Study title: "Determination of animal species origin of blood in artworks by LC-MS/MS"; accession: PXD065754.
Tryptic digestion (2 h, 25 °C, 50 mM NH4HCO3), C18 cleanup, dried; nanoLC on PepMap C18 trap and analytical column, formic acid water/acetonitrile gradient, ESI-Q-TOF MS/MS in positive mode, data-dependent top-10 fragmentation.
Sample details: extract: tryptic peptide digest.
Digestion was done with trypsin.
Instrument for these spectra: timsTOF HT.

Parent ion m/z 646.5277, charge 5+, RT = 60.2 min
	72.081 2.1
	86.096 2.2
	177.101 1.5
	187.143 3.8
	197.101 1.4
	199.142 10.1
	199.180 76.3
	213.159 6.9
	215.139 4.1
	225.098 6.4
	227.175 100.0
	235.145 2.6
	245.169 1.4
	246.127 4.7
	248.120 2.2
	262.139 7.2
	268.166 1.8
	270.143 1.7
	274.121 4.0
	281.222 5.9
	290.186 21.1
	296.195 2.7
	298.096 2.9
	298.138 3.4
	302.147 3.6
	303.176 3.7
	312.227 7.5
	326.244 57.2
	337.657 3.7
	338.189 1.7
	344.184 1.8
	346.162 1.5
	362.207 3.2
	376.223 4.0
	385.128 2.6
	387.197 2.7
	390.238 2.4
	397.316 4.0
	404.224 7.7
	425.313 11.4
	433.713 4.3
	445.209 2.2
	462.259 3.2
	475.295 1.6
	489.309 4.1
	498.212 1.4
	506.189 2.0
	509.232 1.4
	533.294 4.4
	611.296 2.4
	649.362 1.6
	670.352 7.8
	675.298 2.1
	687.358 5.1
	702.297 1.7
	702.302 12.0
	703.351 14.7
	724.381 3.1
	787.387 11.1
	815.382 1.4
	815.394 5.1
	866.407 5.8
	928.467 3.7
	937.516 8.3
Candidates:
#1 [Carbamidomethyl]-FLSHC[Carbamidomethyl]LLVTLAC[Carbamidomethyl]HHPAEFTPAVHASLDK 30%
Observed mass: 3227.602 Da
Matched peaks: 290.186 = a2, 702.302 = b5, 787.387 = a6, 937.516 = y9, 670.352 = y6, 262.139 = y2, 533.294 = y5, 928.467 = b7, 462.259 = y4, 387.197 = b3-H2O, 86.096 = imm(L/I), 72.081 = imm(V), 177.101 = a1, 815.382 = b6